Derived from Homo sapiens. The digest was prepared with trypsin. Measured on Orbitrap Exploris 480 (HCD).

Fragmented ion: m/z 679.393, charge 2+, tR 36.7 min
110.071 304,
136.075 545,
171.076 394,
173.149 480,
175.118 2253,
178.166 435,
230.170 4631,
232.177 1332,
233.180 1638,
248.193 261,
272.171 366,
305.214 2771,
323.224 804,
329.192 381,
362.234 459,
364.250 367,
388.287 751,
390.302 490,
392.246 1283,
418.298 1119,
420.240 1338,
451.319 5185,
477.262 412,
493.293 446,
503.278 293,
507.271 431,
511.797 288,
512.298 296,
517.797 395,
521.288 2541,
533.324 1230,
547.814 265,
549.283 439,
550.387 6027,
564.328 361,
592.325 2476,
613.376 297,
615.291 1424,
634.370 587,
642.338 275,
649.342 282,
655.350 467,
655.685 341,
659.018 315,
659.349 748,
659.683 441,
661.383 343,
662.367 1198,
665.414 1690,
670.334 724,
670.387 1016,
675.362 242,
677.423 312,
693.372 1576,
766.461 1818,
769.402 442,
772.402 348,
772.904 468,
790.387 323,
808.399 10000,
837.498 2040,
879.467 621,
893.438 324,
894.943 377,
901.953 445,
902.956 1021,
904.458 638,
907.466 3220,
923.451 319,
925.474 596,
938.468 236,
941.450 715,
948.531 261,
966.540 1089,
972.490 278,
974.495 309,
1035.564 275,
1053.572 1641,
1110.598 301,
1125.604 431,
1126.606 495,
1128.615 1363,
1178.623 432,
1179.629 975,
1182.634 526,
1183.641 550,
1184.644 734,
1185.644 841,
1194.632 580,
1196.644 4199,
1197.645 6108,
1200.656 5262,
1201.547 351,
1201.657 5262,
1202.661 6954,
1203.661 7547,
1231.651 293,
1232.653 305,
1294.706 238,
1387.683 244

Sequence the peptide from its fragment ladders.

The precursor at m/z 679.393 with charge 2+ has a neutral mass of 1356.771 Da.

The y series goes from the C-terminus, and its starting value is water plus a proton (19.018):
y1 451.319: +432.301 = K(+304.21)
y2 550.387: +99.068 = V
y3 665.414: +115.027 = D
y4 766.461: +101.047 = T
y5 837.498: +71.037 = A
y6 966.540: +129.042 = E
Delta mass, final y ion to intact peptide (MH+): 391.24 = S with the terminal +304.21

Start at 1.007 (a proton) and follow the b series from the N-terminus:
b1 392.246: +391.239 = S with the terminal +304.21
b2 521.288: +129.042 = E
b3 592.325: +71.037 = A
b4 693.372: +101.047 = T
b5 808.399: +115.027 = D
b6 907.466: +99.067 = V
Difference between MH+ less water and the last b ion: 432.30 = K(+304.21)

The matching peptide is [TMTpro]-SEATDVK[TMTpro]; 1356.775 Da is its calculated mass.

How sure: 0.99
Identified fragments:
b5: 808.399
y2: 550.387
y1: 451.319
b6: 907.466
whole tag: 305.214
b2: 521.288
b3: 592.325
y5: 837.498
y4: 766.461
y3: 665.414
b4: 693.372
b1: 392.246
y6: 966.540
precursor-H2O++: 670.387
a6: 879.467
a2: 493.293
a1: 364.250
a3: 564.328
b5-H2O: 790.387
b2-H2O: 503.278
y6-H2O: 948.531
b4-H2O: 675.362